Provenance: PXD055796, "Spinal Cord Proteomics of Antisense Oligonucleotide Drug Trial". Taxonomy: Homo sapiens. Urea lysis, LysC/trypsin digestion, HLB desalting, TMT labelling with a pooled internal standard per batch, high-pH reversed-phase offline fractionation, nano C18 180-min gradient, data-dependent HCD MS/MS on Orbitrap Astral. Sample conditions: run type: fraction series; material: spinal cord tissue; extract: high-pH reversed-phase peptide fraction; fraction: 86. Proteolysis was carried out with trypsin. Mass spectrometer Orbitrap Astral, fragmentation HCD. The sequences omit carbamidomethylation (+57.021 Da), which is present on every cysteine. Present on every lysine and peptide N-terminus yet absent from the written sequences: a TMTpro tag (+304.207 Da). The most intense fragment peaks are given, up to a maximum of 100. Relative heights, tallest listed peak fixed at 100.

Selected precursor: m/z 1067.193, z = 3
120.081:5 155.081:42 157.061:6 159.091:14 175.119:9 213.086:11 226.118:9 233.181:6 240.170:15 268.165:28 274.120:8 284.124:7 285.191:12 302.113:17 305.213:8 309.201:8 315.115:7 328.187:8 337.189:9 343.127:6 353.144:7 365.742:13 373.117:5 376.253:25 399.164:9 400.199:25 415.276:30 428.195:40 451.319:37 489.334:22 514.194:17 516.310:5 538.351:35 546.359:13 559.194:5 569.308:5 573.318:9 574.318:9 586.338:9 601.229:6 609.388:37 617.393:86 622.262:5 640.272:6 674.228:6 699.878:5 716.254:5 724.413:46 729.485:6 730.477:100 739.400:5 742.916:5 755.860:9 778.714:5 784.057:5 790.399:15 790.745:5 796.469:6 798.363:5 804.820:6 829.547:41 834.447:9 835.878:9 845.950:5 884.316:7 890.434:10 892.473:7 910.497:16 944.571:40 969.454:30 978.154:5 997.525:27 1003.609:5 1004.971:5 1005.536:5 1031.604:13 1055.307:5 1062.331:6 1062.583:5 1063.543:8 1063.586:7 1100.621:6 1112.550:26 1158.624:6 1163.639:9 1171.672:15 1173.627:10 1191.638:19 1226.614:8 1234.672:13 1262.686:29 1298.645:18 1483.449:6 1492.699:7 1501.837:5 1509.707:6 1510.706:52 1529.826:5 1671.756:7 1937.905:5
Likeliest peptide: ALGALVDSCAPGLCPDWDSWDASK
Probability correct: 0.99
Not ruled out: none in contention
Formula: C128[13C]14H217N31[15N]4O44S2
Share of listed intensity explained: 71%
Backbone bonds with an ion: 20 of 23
Protein match: Filamin-A (FLNA, P21333)
Taxon: Homo sapiens
Measured neutral mass: 3198.557 Da
Residues whose order the peaks leave open: P11-L13, P15-D16
Ions assigned: 155.081 (internal PG); 159.091 (immonium W); 213.086 (internal PD); 226.118 (internal APG); 268.165 (internal PGL); 274.120 (internal LC); 302.113 (internal DW); 305.213 (tag ion); 328.187 (internal LVD); 373.117 (internal CPD); 376.253 (b1); 399.164 (internal PDW); 428.195 (internal PGLC); 451.319 (y1); 489.334 (b2); 514.194 (internal PDWD); 538.351 (y2); 546.359 (b3); 559.194 (internal CPDW); 609.388 (y3); 617.393 (b4); 640.272 (internal PGLCPD); 724.413 (y4); 730.477 (b5); 755.860 (y10^2+); 829.547 (b6); 835.878 (y11^2+); 892.473 (y5-H2O); 910.497 (y5); 944.571 (b7); 969.454 (y14^2+); 997.525 (y6); 1003.609 (a8); 1004.971 (y15^2+); 1031.604 (b8); 1112.550 (y7); 1163.639 (a9); 1173.627 (b9-H2O); 1191.638 (b9); 1234.672 (a10); 1262.686 (b10); 1298.645 (y8); 1492.699 (y10-H2O); 1501.837 (a13); 1510.706 (y10); 1529.826 (b13); 1937.905 (y14)